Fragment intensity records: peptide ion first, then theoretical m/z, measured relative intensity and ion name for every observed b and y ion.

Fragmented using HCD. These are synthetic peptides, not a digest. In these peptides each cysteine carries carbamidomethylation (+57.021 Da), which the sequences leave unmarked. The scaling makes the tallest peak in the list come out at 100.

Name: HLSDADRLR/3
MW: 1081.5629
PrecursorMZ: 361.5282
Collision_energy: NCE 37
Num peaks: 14
175.119 78 y1
222.656 80 y3++
251.150 51 b2
280.169 7 y4++
288.203 44 y2
315.688 100 y5++
338.182 5 b3
373.201 8 y6++
416.717 31 y7++
444.304 9 y3
453.209 10 b4
473.259 21 y8++
559.331 1 y4
832.427 2 y7

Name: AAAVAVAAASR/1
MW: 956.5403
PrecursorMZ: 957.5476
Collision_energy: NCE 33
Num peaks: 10
175.119 52 y1
214.119 22 b3
313.187 50 b4
384.224 100 b5
475.262 20 y5
483.293 52 b6
554.330 56 b7
625.367 36 b8
696.404 24 b9
815.473 12 y9

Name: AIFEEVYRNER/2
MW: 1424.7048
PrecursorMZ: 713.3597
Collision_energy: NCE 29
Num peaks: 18
175.119 100 y1
185.128 43 b2
304.162 8 y2
332.197 9 b3
418.204 20 y3
418.722 46 y6++
461.239 15 b4
483.244 77 y7++
547.765 9 y8++
621.299 49 y9++
677.841 8 y10++
689.350 6 b6
737.369 6 y5
965.480 9 y7
1008.515 5 b8
1094.522 6 y8
1241.591 9 y9
1251.600 90 b10

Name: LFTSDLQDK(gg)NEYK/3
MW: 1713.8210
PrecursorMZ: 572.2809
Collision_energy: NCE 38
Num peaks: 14
147.113 68 y1
261.160 50 b2
310.176 81 y2
362.207 7 b3
439.219 14 y3
553.262 66 y4
564.266 12 b5
633.802 6 y9++
795.400 54 y5
910.427 100 y6
1038.485 67 y7
1151.569 29 y8
1266.596 19 y9
1353.628 16 y10

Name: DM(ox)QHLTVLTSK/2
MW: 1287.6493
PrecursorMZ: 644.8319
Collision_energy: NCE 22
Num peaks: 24
147.113 16 y1
234.145 45 y2
263.070 26 b2
335.193 43 y3
391.128 13 b3
448.277 30 y4
449.771 4 y8++
477.739 3 b8++
513.801 21 y9++
528.187 24 b4
528.263 4 b9++
547.345 12 y5
571.779 3 b10++
587.318 100 y10++
641.271 34 b5
648.393 43 y6
742.319 11 b6
761.477 37 y7
841.387 20 b7
898.536 35 y8
954.471 31 b8
1026.594 15 y9
1055.519 17 b9
1142.551 5 b10

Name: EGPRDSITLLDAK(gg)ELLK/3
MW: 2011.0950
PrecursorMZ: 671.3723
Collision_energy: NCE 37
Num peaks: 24
147.113 32 y1
187.071 3 b2
187.144 17 y3++
260.197 20 y2
373.281 15 y3
408.253 3 y6++
428.712 11 b8++
440.225 3 b4
502.324 25 y4
555.252 8 b5
642.284 33 b6
744.461 27 y5
755.368 54 b7
815.499 39 y6
856.416 100 b8
913.523 5 y15++
930.525 98 y7
969.500 71 b9
1043.609 42 y8
1082.584 8 b10
1156.694 9 y9
1197.611 15 b11
1257.741 2 y10
1268.648 6 b12

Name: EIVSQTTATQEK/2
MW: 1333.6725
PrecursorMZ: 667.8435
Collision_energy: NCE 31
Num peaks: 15
147.113 3 y1
243.134 68 b2
276.155 7 y2
342.202 10 b3
404.214 7 y3
429.234 3 b4
453.730 3 y8++
497.246 3 y9++
505.262 27 y4
576.299 18 y5
677.346 30 y6
778.394 64 y7
906.453 21 y8
993.485 100 y9
1092.553 49 y10

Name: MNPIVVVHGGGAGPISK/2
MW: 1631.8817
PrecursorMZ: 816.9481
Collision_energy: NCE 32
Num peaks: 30
147.113 13 y1
234.145 31 y2
246.091 62 b2
343.143 28 b3
440.735 4 y10++
444.282 10 y4
456.228 32 b4
490.270 4 y11++
501.303 17 y5
539.804 5 y12++
555.296 24 b5
589.338 16 y13++
645.880 4 y14++
654.364 21 b6
686.383 16 y8
694.406 100 y15++
743.405 63 y9
751.428 4 y16++
880.464 90 y10
890.492 5 b8
947.513 4 b9
979.532 65 y11
1061.556 3 b11
1078.600 69 y12
1132.593 5 b12
1177.669 47 y13
1189.615 6 b13
1290.753 7 y14
1387.806 18 y15
1399.751 6 b15

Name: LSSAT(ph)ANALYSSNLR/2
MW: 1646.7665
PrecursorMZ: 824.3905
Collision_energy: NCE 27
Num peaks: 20
175.119 10 y1
201.123 8 b2
288.155 6 b3
288.203 4 y2
359.193 6 b4
402.246 7 y3
489.278 18 y4
576.310 65 y5
724.332 8 y13++
725.287 9 b7
739.373 100 y6
767.849 5 y14++
796.324 8 b8
852.457 67 y7
909.408 5 b9
923.495 72 y8
1037.537 100 y9
1108.575 37 y10
1289.589 14 y11
1447.658 4 y13

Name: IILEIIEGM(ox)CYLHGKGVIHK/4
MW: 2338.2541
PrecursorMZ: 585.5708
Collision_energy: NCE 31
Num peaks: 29
147.113 21 y1
227.175 80 b2
284.172 22 y2
340.259 16 b3
369.735 3 y7++
397.256 7 y3
438.264 6 y8++
469.302 60 b4
494.806 8 y9++
505.923 2 y13+++
553.346 10 y5
576.338 10 y10++
582.386 25 b5
586.632 14 y15+++
624.327 6 y16+++
648.342 3 b17+++
656.353 27 y11++
681.441 3 y6
695.470 3 b6
729.871 10 y12++
738.462 16 y7
758.382 100 y13++
822.903 72 y14++
829.918 3 b14++
875.521 16 y8
879.445 50 y15++
935.987 25 y16++
988.605 3 y9
1000.508 13 y17++

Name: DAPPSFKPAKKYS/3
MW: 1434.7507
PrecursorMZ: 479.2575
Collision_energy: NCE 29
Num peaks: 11
106.050 4 y1
187.071 16 b2
269.113 4 y2
284.124 2 b3
347.200 9 y6++
397.208 4 y3
525.303 2 y4
528.298 5 y9++
576.824 73 y10++
625.351 100 y11++
693.393 7 y6